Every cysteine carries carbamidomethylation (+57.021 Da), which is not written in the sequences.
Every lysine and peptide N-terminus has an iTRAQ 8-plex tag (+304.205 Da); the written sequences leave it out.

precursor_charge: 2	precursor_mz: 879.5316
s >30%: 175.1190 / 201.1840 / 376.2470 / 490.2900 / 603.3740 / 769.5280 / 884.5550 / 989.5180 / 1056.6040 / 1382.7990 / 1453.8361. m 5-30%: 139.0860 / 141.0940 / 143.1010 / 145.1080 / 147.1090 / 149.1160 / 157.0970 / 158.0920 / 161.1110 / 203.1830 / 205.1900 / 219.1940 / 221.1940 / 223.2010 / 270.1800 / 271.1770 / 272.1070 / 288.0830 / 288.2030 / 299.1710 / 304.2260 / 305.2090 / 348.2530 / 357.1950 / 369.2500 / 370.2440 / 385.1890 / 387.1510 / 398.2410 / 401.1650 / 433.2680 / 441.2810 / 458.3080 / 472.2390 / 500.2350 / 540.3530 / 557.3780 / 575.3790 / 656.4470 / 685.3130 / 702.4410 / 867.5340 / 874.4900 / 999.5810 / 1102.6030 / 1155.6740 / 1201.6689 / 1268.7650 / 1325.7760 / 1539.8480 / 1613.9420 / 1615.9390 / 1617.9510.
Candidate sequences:
* AGGLVGDDIVVGIIR: 90%
Chemical formula: C71[13C]7H136N21[15N]O23
Backbone bonds with an ion: 13 of 14
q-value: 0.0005
Protein match: Adenylate kinase active site lid domain-containing protein (PTTT1_LOCUS12853, A0A8J9T915)
Taxon: Phaeodactylum tricornutum
Residues whose order the peaks leave open: G12-I13
Fragment assignments:
- int VG, 157.0970
- y1-NH3, 158.0920
- y1, 175.1190
- int GLV, 270.1800
- y2-NH3, 271.1770
- int GDD, 288.0830
- y2, 288.2030
- a1, 348.2530
- int IVVG, 369.2500
- b1, 376.2470
- int VGDD, 387.1510
- int GDDI, 401.1650
- b2, 433.2680
- y4-NH3, 441.2810
- y4, 458.3080
- b3, 490.2900
- y5-NH3, 540.3530
- y5, 557.3780
- a4, 575.3790
- b4, 603.3740
- y6, 656.4470
- b5, 702.4410
- y7, 769.5280
- y8-NH3, 867.5340
- b7, 874.4900
- y8, 884.5550
- b8, 989.5180
- y9, 999.5810
- y10, 1056.6040
- b9, 1102.6030
- y11, 1155.6740
- b10, 1201.6689
- y12, 1268.7650
- y13, 1325.7760
- y14, 1382.7990

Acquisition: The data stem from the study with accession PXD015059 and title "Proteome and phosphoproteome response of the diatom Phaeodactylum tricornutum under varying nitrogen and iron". Organism of origin: Phaeodactylum tricornutum. Protein cleavage by trypsin. Instrument = LTQ Orbitrap Velos.